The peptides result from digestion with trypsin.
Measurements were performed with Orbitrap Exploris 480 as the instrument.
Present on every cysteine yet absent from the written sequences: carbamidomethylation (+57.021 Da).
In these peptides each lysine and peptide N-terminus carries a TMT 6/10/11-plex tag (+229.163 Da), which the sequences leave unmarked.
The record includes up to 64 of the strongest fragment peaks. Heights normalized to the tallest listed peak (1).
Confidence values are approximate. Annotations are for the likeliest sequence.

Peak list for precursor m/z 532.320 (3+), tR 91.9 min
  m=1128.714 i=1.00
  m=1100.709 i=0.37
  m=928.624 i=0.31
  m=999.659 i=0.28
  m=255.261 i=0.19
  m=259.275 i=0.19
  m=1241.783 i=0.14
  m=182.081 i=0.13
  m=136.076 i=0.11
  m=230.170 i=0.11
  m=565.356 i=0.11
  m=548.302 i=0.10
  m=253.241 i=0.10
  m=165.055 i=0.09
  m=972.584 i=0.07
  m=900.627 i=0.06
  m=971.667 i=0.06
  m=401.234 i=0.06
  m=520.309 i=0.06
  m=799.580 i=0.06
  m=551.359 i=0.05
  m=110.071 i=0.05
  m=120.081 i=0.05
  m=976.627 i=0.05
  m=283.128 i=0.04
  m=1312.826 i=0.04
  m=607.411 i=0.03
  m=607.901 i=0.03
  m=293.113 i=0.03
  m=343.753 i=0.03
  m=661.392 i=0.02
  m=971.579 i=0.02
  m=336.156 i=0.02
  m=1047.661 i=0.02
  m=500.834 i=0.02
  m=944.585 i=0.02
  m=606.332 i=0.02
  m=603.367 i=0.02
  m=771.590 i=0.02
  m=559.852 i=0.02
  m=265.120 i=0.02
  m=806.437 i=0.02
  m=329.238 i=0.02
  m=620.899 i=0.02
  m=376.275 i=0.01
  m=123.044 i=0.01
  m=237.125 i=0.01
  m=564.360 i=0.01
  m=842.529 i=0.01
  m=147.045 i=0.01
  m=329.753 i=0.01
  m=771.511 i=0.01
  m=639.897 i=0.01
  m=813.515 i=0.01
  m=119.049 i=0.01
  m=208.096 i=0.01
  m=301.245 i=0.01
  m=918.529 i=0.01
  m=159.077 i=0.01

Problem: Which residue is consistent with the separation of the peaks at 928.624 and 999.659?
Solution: The gap comes to 71.035. The residue that fits is alanine (A), residue mass 71.037.

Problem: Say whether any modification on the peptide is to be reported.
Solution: None.

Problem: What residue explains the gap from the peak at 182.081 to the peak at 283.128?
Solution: The two peaks differ by 101.047; this matches threonine (T), residue mass 101.048.

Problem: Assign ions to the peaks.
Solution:
y1: 182.081
y2: 283.128
b1: 329.238
b2++: 343.753
b3: 799.580
b4: 928.624
b5: 999.659
b6: 1128.714
b7: 1241.783
b8: 1312.826
y2-H2O: 265.120
y3-H2O: 336.156
a1: 301.245
a3: 771.590
a4: 900.627
a5: 971.667
a6: 1100.709
Imm-Y: 136.076
tag ion: 230.170

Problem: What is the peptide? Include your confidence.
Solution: VKLEAEIATY
Match confidence: 0.99

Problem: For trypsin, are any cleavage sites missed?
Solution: The number of missed sites is 1: after K2.

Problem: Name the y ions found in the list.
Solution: y1 and y2.

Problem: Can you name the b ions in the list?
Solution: b1, b2, b3, b4, b5, b6, b7 and b8.

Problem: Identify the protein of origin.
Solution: Keratin, type I cytoskeletal 18 (Krt18, P05784), residues 364 to 373.